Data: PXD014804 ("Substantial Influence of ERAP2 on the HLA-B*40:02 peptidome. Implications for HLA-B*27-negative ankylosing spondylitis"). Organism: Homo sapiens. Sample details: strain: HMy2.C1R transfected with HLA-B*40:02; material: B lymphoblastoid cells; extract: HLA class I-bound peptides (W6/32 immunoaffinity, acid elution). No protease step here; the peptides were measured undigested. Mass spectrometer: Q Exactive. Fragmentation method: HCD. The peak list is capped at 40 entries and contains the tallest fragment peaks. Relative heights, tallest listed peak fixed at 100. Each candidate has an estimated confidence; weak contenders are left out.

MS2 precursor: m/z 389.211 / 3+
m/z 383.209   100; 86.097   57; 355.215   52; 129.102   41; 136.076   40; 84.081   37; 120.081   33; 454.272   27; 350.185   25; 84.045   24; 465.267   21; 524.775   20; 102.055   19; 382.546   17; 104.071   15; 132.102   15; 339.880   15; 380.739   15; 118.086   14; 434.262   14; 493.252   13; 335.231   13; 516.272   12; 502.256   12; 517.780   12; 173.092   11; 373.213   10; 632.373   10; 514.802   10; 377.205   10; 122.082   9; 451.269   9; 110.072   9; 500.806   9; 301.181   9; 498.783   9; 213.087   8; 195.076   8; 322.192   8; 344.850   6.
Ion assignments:
118.09  y1 +V
632.37  y5
380.74  y6^2 +K
454.27  y7^2 +F
524.78  b8^2
102.06  a1
383.21  parent-H2O^3
84.05  imm(E-H2O)
84.08  imm(K-NH3)
120.08  imm(F)
Candidate peptides:
1. EEFKEKRTV (0.95)
Modifications: none | Elemental formula: C51H84N14O17 | Calculated monoisotopic mass: 1164.6139 Da | Explained intensity: 38% | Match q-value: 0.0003 | Species: Homo sapiens | Precursor neutral mass: 1164.611 Da